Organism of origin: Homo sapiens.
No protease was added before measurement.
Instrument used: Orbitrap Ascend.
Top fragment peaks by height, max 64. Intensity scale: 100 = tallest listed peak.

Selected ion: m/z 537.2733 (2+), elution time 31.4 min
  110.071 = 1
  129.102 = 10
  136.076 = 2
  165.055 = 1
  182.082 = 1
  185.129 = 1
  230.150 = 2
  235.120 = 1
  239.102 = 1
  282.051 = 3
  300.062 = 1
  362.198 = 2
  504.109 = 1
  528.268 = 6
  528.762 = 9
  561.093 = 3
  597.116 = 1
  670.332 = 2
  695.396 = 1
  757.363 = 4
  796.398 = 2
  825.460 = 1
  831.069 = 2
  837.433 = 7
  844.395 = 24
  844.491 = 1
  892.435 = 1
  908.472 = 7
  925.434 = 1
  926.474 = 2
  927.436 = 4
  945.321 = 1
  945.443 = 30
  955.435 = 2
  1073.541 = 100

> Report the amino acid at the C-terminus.
That is phenylalanine (F).

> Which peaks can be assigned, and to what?
m/z 670.33: y5
m/z 757.36: y6 +S
m/z 844.40: y7 +S
m/z 945.44: y8 +T
m/z 230.15: b2 +KT
m/z 927.44: y8-H2O
m/z 528.27: precursor-H2O^2+
m/z 528.76: precursor-NH3^2+
m/z 1073.54: precursor
m/z 136.08: imm Y

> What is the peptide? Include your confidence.
#1 KTSSGQRYF, 99%